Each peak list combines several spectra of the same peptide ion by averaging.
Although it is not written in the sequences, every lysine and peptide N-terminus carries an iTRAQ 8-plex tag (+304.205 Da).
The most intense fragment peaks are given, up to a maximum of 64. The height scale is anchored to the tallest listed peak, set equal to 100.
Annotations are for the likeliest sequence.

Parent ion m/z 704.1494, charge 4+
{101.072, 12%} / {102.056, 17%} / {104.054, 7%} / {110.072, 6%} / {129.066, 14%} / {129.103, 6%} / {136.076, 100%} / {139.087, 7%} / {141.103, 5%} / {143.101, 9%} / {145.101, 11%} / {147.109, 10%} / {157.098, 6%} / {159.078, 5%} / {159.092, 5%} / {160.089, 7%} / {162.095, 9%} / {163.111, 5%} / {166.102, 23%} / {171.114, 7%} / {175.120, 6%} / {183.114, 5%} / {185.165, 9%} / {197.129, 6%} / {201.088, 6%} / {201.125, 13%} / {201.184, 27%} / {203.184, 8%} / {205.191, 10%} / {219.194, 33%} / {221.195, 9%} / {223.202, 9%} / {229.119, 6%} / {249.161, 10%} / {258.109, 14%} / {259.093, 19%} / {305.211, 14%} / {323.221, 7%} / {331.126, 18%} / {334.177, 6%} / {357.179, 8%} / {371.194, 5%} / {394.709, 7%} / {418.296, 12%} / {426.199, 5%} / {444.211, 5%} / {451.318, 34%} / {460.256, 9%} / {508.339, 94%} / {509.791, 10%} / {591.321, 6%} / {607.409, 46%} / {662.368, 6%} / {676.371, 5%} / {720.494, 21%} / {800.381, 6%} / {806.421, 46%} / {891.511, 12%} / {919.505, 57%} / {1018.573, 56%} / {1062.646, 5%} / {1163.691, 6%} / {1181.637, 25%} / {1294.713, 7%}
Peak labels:
451.318	y1+
508.339	y2+
607.409	y3+
720.494	y4+
1062.646	y8+
1163.691	y9+
418.296	b1+
662.368	b3+
806.421	b5+
919.505	b6+
1018.573	b7+
1181.637	b8+
1294.713	b9+
891.511	a6+
101.072	internal-GA-CO
129.066	internal-GA
129.103	internal-VG-CO
157.098	internal-VG
159.078	internal-TG
171.114	internal-GI
183.114	internal-VT-H2O
201.088	internal-AE
201.125	internal-VT
229.119	internal-EV
258.109	internal-GAE
331.126	internal-TGGD
334.177	internal-YIG
357.179	internal-GAEV
371.194	internal-IGAE
102.056	immonium E
136.076	immonium Y
305.211	cleaved tag
Candidate sequences:
#1 LDESGIVYIGAEVTGGDILVGK, probability 99%
Modifications: only the fixed ones
Elemental formula: C112[13C]14H209N29[15N]2O40
Monoisotopic mass: 2812.5683 Da
Share of listed intensity explained: 69%
Protein: DNA-directed RNA polymerase subunit beta (rpoB, P0A8V2)
Taxon: Escherichia coli
Stretches of unproven order: D2-E3, S4-G5, G10-V13, G15-I18

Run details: The material is from Escherichia coli. The experiment used HCD for fragmentation.